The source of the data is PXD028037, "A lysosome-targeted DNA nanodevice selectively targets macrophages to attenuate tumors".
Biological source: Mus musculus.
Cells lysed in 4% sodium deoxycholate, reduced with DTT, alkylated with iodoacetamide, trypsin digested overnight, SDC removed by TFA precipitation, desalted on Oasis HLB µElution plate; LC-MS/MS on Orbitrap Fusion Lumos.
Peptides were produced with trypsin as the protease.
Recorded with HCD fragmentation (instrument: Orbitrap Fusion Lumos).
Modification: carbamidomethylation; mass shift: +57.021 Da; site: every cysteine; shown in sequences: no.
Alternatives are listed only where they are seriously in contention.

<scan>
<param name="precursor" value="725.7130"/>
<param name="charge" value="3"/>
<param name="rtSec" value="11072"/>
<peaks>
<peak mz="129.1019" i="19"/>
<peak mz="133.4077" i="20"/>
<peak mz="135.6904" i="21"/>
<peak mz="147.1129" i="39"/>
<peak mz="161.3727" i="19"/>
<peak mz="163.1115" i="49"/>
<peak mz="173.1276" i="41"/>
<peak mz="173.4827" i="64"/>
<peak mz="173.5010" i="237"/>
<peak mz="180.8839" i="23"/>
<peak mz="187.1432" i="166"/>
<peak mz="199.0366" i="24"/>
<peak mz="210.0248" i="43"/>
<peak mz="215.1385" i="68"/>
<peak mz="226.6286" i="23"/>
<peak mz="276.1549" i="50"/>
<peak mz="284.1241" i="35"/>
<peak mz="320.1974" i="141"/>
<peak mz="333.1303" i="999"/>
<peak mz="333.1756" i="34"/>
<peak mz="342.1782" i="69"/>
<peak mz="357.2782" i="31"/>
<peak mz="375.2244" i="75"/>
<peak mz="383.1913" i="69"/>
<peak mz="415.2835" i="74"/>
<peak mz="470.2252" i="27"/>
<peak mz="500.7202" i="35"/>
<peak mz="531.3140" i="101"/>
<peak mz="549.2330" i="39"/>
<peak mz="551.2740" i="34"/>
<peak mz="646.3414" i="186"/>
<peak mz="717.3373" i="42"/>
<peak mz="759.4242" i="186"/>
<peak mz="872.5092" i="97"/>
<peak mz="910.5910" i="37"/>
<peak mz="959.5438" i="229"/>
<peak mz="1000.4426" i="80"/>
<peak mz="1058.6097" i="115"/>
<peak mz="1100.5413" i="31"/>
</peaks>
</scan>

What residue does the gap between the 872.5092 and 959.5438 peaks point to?
With a residue mass of 87.0320, serine (S) matches the gap of 87.0346.

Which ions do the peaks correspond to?
y1 at 147.1129, y2 at 276.1549, y3 at 375.2244, y5 at 531.3140, y6 at 646.3414, y7 at 759.4242, y8 at 872.5092, y9 at 959.5438, y10 at 1058.6097, b2 at 215.1385, b5 at 549.2330, y1-H2O at 129.1019, b10-H2O at 1000.4426, a2 at 187.1432, PAVD internal at 383.1913, PAVDS internal at 470.2252

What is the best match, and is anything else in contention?
1. TLSSCPAVDSVVSLLDGVVEK, probability 0.99

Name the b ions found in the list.
b2 and b5.

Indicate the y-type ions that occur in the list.
y1, y2, y3, y5, y6, y7, y8, y9 and y10.

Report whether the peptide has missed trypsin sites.
The peptide contains none.

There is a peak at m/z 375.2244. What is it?
The ion y3 gives the peak at m/z 375.2244; it corresponds to the last 3 residues (VEK), charge 1+.